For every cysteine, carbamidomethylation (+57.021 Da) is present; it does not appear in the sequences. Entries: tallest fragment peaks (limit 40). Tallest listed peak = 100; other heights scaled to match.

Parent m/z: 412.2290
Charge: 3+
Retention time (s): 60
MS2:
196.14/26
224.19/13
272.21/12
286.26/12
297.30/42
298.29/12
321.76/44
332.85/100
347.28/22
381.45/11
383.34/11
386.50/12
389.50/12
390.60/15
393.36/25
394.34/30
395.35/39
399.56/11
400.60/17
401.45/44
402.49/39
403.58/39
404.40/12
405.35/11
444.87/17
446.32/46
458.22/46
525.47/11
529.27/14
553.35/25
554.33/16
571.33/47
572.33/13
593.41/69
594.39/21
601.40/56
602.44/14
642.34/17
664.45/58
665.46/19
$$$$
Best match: GQNTGIAFVSLK - favoured; else GQNTGLAFVSLK - outside chance
Marked peaks (top candidate):
* 332.85 = y6++
* 593.41 = y5
* 664.45 = y6
* 571.33 = b6
* 458.22 = b5
* 446.32 = y4
* 321.76 = b7++
* 297.30 = y5++
* 395.35 = b8++
* 553.35 = b6-H2O
* 347.28 = y3
* 594.39 = y5 isotope
* 665.46 = y6 isotope
* 444.87 = b9++
* 642.34 = b7
* 572.33 = b6 isotope
* 286.26 = b6++
* 272.21 = a3
* 389.50 = y7++
* 525.47 = y10++

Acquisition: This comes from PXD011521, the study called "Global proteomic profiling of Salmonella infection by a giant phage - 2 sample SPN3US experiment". The study profiles the proteome of Salmonella enterica serovar Typhimurium cells infected with the giant phage SPN3US. It compares them with an uninfected culture at 20 minutes post infection. Each sample's gel lane was cut into six slices that were analysed separately. Cells pelleted and boiled in SDS buffer; SDS-PAGE with six gel slices per lane; TCEP reduction, iodoacetamide alkylation, trypsin digestion; label-free HPLC-ESI-MS/MS on an LTQ Orbitrap Velos Pro. enzyme=trypsin. The spectra were recorded on LTQ Orbitrap Velos. The fragment scans are low resolution (about ±0.5 m/z).